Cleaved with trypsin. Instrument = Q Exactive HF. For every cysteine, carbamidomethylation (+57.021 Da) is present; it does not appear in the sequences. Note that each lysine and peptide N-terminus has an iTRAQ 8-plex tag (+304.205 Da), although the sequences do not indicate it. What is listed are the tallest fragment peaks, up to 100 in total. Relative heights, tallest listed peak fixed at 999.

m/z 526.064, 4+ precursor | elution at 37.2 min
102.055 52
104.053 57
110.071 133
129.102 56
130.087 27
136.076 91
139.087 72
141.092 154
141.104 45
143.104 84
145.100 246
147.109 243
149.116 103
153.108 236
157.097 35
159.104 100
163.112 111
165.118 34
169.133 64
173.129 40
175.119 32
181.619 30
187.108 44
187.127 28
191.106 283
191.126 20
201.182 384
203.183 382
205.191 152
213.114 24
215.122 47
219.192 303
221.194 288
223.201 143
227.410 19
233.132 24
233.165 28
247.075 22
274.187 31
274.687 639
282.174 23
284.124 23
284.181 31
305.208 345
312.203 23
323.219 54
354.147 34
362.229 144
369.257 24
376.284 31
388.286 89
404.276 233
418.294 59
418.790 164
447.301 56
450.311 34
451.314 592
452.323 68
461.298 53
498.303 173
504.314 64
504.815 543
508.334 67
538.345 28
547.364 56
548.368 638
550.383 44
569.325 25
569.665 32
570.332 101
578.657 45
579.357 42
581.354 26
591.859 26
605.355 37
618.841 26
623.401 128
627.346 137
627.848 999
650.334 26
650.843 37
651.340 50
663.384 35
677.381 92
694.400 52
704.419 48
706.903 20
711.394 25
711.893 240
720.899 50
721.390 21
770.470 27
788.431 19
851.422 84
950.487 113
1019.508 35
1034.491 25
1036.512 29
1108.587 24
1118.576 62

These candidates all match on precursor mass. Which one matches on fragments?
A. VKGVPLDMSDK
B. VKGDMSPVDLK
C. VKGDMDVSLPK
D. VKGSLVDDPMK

C = VKGDMDVSLPK. b and y ion matches: 4 for A, 6 for B, 11 for C and 5 for D.

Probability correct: 99%
Assigned peaks:
451.314 → y1 +K
548.368 → y2 +P
274.687 → y2^2
404.276 → b1 +V
418.790 → b2^2 +K
447.301 → b3^2 +G
504.815 → b4^2 +D
570.332 → b5^2 +M
627.848 → b6^2 +D
677.381 → b7^2 +V
720.899 → b8^2 +S
618.841 → b6-H2O^2
711.893 → b8-H2O^2
376.284 → a1
605.355 → internal KGD
104.053 → immonium M
305.208 → intact tag